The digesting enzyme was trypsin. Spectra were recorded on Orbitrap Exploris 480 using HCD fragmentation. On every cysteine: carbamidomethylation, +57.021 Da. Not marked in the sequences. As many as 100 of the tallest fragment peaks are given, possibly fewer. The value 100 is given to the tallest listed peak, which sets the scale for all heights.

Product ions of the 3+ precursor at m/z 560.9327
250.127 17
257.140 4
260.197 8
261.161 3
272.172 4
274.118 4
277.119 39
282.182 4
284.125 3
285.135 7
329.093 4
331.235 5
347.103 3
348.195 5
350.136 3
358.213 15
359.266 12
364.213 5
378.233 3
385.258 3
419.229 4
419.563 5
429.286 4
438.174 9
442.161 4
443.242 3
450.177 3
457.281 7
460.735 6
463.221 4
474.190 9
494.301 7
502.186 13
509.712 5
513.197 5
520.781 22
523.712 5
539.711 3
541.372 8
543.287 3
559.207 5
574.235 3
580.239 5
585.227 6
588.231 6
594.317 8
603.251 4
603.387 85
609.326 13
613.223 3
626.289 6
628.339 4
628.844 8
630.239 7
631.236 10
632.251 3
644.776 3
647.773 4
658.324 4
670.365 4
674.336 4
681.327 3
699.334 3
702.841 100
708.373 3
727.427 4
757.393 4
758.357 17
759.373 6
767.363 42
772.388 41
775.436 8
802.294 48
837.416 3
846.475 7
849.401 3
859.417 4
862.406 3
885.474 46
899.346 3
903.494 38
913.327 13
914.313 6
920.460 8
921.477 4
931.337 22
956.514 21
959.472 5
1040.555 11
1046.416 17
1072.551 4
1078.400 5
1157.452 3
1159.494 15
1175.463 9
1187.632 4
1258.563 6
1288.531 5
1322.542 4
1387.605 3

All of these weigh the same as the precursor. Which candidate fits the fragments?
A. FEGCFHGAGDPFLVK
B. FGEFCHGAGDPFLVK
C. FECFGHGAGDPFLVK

A fits best. b and y ion matches: 18 for A, 14 for B and 15 for C.

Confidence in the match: very high
Annotation:
  257.140 int. FH-CO
  261.161 int. FL
  277.119 b2
  285.135 int. FH
  329.093 int. EGC-H2O
  347.103 int. EGC
  358.213 int. PFL
  359.266 y3
  443.242 y9-H2O²⁺
  457.281 int. PFLV
  502.186 int. GCFH
  520.781 y10²⁺
  539.711 b10²⁺
  588.231 b11²⁺
  594.317 y11²⁺
  603.387 y5
  674.336 y12²⁺
  702.841 y13²⁺
  758.357 y14-H2O²⁺
  767.363 y14²⁺
  775.436 y7
  846.475 y8
  903.494 y9
  1040.555 y10
  1078.400 b10
  1157.452 b11-H2O
  1175.463 b11
  1187.632 y11
  1322.542 b12
Likely also present: YAIYDYALK/2 at m/z 560.29, with y2 260.197, y3 331.235, b3 348.195, y4 494.301, y5 609.326, y6 772.388, y7 885.474, y8 956.514